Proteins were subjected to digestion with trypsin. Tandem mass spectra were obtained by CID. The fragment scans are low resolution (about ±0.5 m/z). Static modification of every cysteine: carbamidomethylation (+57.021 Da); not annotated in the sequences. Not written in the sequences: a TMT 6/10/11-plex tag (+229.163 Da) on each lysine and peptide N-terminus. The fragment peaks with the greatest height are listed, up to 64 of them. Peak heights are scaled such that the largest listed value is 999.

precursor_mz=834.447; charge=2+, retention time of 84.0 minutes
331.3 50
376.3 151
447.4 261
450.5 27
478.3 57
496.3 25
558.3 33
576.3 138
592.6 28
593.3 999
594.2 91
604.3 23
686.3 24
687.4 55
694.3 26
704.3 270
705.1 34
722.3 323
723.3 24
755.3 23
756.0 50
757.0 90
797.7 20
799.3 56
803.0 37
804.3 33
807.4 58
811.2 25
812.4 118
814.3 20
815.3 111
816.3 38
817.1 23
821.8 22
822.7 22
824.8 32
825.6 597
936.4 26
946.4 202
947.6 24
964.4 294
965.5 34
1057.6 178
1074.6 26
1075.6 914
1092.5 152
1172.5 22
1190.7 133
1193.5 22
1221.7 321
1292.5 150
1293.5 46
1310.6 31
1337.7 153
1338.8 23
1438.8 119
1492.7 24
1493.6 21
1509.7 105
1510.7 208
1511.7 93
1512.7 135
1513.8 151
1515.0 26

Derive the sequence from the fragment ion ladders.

The precursor's neutral mass is 1666.879 Da, given m/z 834.447 and charge 2+.

y ladder as read from the C-terminus, with water plus a proton (19.018) as the base:
y1 376.3: +357.3 = K(+229.16)
y2 447.4: +71.1 = A
y3 576.3: +128.9 = E
y 1075.6: +499.3 = a gap (residues unknown)
y 1190.7: +115.1 = D
y 1337.7: +147.0 = F
Subtracting the last y ion from MH+: 330.2 = T with the terminal +229.16

b series, N-terminal end first, starting from the mass of a proton (1.007):
b1 331.3: +330.3 = T with the terminal +229.16
b2 478.3: +147.0 = F
b3 593.3: +115.0 = D
b4 722.3: +129.0 = E
b6 964.4: +242.1 = possibly E + L/I, or N + Q (order not shown)
b7 1092.5: +128.1 = Q
b8 1221.7: +129.2 = E
b9 1292.5: +70.8 = A
From the last b ion to the whole peptide (MH+, less water): 357.4 = K(+229.16)

The steps fix TFDE[242.1 Da]QEAK, where a mass stands for residues that they leave open.

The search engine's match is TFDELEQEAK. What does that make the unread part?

- LE: calculated 242.127, observed 242.1
The whole peptide comes to 1666.882 Da, against 1666.879 measured.

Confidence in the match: 99%
Peak labels: 593.3 b(3), 1075.6 y(7), 825.6 precursor-H2O 2+, 722.3 b(4), 1221.7 b(8), 964.4 b(6), 704.3 y(4) or b(4)-H2O, 447.4 y(2), 946.4 y(6) or b(6)-H2O, 1057.6 y(7)-H2O, 1337.7 y(9), 1092.5 b(7), 376.3 y(1), 1292.5 b(9), 576.3 y(3), 1190.7 y(8), 815.3 y(5)-H2O, 594.2 b(3) M+1, 807.4 a(5), 478.3 b(2), 687.4 y(4)-NH3, 331.3 b(1), 1293.5 b(9) M+1, 965.5 b(6) M+1, 558.3 y(3)-H2O, 450.5 a(2), 694.3 a(4), 936.4 a(6), 1074.6 b(7)-H2O, 723.3 b(4) M+1, 686.3 y(4)-H2O, 1338.8 y(9) M+1, 1172.5 y(8)-H2O, 1193.5 a(8)